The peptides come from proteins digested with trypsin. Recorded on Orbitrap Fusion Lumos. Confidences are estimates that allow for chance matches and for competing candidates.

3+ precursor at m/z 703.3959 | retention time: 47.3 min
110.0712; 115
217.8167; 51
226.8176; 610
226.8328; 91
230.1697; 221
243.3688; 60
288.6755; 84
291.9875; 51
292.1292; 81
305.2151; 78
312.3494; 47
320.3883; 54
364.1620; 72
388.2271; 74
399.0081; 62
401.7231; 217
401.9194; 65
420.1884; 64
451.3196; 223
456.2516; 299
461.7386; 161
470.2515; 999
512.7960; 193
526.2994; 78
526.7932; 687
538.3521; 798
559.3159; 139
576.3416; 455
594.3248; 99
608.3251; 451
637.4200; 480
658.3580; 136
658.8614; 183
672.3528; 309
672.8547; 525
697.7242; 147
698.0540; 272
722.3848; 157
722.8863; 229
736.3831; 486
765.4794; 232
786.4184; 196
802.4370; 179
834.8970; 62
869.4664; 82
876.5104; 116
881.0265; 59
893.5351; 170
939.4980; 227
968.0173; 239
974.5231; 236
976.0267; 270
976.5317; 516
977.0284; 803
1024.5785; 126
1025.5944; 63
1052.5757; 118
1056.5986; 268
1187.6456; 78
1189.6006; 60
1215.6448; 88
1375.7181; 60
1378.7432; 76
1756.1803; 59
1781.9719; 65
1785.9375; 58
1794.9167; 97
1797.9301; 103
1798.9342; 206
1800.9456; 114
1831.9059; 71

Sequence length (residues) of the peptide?
The peptide is 12 residues long.

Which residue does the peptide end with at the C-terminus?
Lysine [K].

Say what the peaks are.
y1: 451.3196
y2: 538.3521
y3: 637.4200
y4: 765.4794
y5: 893.5351
y6: 1056.5986
b2: 576.3416
b2^2: 288.6755
b4: 802.4370
b4^2: 401.7231
b5: 939.4980
b5^2: 470.2515
b6: 1052.5757
b6^2: 526.7932
b7: 1215.6448
b7^2: 608.3251
b8^2: 672.3528
b9^2: 736.3831
y5-NH3: 876.5104
b2-NH3: 559.3159
b5-NH3^2: 461.7386
a6: 1024.5785
a7: 1187.6456
parent-NH3^3: 697.7242
internal YQ: 292.1292
internal PEH: 364.1620
internal YQQ: 420.1884
immonium H: 110.0712
tag ion: 305.2151
parent-NH3^3 iso1: 698.0540

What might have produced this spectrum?
[TMTpro]-RDPEHIYQQVSK[TMTpro] - confident

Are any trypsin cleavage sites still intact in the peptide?
missed=1; after R1.